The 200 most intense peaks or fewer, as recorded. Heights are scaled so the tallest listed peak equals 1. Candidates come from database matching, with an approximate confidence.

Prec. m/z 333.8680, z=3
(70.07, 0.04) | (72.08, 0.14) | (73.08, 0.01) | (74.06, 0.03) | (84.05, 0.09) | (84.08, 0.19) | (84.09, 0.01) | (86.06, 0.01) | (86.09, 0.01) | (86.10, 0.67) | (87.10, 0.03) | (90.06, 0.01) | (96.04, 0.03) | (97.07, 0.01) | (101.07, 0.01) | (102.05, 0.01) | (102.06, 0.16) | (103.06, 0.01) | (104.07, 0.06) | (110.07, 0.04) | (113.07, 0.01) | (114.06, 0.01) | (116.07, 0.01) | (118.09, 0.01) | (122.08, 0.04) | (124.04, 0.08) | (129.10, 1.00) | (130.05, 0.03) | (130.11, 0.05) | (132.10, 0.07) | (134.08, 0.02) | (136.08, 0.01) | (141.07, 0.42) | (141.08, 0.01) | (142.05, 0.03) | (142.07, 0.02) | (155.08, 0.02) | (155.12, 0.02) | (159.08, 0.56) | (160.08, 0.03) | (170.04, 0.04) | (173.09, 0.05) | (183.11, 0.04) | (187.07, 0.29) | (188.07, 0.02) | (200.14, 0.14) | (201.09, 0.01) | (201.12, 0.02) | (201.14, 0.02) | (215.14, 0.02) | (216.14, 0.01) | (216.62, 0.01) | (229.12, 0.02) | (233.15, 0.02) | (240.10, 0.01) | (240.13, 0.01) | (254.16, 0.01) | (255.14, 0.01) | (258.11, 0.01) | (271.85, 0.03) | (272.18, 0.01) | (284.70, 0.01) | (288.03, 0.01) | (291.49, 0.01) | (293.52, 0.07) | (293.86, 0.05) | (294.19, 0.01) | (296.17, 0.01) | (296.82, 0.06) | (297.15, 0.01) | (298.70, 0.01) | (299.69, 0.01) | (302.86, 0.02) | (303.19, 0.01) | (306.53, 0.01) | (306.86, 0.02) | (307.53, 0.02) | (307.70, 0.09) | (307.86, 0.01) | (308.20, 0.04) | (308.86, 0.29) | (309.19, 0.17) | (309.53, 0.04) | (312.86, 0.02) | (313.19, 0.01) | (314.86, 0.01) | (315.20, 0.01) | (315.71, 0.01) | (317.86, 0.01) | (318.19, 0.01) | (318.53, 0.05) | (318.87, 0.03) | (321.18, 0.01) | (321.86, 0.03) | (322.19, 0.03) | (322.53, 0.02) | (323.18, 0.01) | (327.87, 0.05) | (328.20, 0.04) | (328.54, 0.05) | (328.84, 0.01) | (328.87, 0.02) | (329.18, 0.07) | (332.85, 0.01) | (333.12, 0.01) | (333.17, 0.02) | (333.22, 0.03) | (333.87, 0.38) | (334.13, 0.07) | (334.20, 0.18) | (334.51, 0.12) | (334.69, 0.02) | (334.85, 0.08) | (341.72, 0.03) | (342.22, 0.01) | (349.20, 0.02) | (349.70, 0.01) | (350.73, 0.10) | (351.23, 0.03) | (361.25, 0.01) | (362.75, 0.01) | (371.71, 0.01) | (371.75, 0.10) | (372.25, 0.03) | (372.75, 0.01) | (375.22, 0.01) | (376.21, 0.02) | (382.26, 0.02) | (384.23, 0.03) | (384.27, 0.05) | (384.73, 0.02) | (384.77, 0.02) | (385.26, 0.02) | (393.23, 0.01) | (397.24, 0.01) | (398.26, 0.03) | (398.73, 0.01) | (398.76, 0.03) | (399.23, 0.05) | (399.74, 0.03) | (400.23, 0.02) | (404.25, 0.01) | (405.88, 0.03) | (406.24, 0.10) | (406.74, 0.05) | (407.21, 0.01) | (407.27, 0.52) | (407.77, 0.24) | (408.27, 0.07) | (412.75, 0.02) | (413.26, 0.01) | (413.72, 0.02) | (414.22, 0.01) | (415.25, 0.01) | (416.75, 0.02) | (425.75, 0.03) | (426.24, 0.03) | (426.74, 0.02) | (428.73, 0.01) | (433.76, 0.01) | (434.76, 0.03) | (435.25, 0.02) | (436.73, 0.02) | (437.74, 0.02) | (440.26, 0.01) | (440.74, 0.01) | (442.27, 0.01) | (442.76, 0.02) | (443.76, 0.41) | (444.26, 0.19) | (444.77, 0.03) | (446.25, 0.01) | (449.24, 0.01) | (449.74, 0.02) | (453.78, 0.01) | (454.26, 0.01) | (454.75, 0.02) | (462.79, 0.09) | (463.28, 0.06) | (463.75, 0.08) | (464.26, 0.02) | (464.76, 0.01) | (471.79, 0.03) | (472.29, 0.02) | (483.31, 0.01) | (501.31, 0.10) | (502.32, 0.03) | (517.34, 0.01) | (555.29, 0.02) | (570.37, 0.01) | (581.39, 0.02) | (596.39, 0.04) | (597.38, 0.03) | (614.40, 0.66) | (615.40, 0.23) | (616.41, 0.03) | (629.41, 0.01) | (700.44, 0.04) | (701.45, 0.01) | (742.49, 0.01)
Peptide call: GEAKPRKTL
P(correct): 90%
Molecular formula: C43H78N14O13; Neutral mass: 998.582 Da
Interpreted peaks:
* 70.07 = immonium P
* 74.06 = immonium T
* 84.05 = immonium E-H2O
* 84.08 = immonium K-NH3
* 86.10 = immonium L/I
* 87.10 = immonium L/I M+1
* 102.06 = immonium E
* 103.06 = immonium E M+1
* 132.10 = y1
* 159.08 = a2
* 160.08 = a2 M+1
* 173.09 = internal EA-CO
* 187.07 = b2
* 188.07 = b2 M+1
* 200.14 = internal AK
* 201.09 = internal EA
* 201.14 = internal AK M+1
* 215.14 = y2-H2O
* 216.14 = y2-H2O M+1
* 233.15 = y2
* 240.10 = b3-H2O
* 254.16 = internal PR
* 258.11 = b3
* 271.85 = y7³⁺
* 272.18 = y7³⁺ M+1
* 298.70 = y5-H2O²⁺
* 307.70 = y5²⁺
* 308.20 = y5²⁺ M+1
* 314.86 = y8³⁺
* 315.20 = y8³⁺ M+1
* 327.87 = parent-H2O³⁺
* 328.20 = parent-H2O³⁺ M+1
* 328.54 = parent-H2O³⁺ M+2
* 328.87 = parent-H2O³⁺ M+3
* 329.18 = internal EAK
* 333.87 = parent³⁺
* 334.20 = parent³⁺ M+1
* 361.25 = y3
* 362.75 = y6-H2O²⁺
* 371.75 = y6²⁺
* 372.25 = y6²⁺ M+1
* 382.26 = internal KPR
* 384.23 = b7²⁺
* 384.73 = b7²⁺ M+1
* 398.26 = y7-H2O²⁺
* 407.27 = y7²⁺
* 407.77 = y7²⁺ M+1
* 408.27 = y7²⁺ M+2
* 425.75 = b8-H2O²⁺
* 426.24 = b8-NH3²⁺
* 426.74 = b8-NH3²⁺ M+1
* 434.76 = b8²⁺
* 462.79 = y8-H2O²⁺
* 463.28 = y8-H2O²⁺ M+1
* 471.79 = y8²⁺
* 472.29 = y8²⁺ M+1
* 483.31 = internal PRKT
* 517.34 = y4
* 596.39 = y5-H2O
* 614.40 = y5
* 615.40 = y5 M+1
* 616.41 = y5 M+2
* 742.49 = y6

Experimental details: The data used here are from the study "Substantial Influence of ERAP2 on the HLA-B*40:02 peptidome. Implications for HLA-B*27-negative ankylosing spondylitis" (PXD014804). The sample was sourced from Homo sapiens. The peptides were not produced by a protease digestion step. Acquisition: HCD on Q Exactive.